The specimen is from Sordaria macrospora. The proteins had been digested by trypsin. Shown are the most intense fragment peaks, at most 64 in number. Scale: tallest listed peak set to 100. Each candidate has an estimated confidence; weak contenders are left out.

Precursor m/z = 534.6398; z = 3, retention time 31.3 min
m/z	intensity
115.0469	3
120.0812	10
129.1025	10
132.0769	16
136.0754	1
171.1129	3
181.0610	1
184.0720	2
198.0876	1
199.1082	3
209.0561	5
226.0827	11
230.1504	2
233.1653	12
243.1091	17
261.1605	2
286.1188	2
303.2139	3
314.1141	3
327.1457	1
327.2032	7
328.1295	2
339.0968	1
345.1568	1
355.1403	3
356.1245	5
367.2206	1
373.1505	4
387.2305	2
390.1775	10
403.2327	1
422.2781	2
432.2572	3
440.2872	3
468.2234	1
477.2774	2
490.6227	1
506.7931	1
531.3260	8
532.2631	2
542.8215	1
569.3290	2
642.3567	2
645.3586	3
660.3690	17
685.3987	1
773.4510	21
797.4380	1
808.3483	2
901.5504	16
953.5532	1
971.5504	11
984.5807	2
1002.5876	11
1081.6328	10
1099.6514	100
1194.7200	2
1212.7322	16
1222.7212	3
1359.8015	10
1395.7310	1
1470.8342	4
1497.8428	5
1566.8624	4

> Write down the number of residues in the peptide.
It has 13 residues.

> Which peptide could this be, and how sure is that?
#1 NQFIPTKLEVERK, probability 99%

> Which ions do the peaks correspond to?
  120.0812 imm F
  129.1025 y1-H2O
  171.1129 internal PT-CO
  199.1082 internal PT
  226.0827 b2-NH3
  230.1504 internal TK
  233.1653 internal FI-CO
  243.1091 b2
  261.1605 internal FI
  303.2139 y2
  327.2032 internal PTK
  373.1505 b3-NH3
  387.2305 y6²⁺
  390.1775 b3
  432.2572 y3
  440.2872 internal IPTK
  531.3260 y4
  569.3290 internal PTKLE
  642.3567 y5-H2O
  660.3690 y5
  773.4510 y6
  901.5504 y7
  984.5807 y8-H2O
  1002.5876 y8
  1081.6328 y9-H2O
  1099.6514 y9
  1194.7200 y10-H2O
  1212.7322 y10
  1359.8015 y11
  1470.8342 y12-NH3

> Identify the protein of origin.
Uncharacterized protein (SMACR_12071, A0A8S8ZY69), residues 715 to 727.

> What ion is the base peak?
The ion y9 accounts for m/z 1099.6514: the last 9 residues (PTKLEVERK), charge 1+.

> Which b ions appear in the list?
b2 and b3.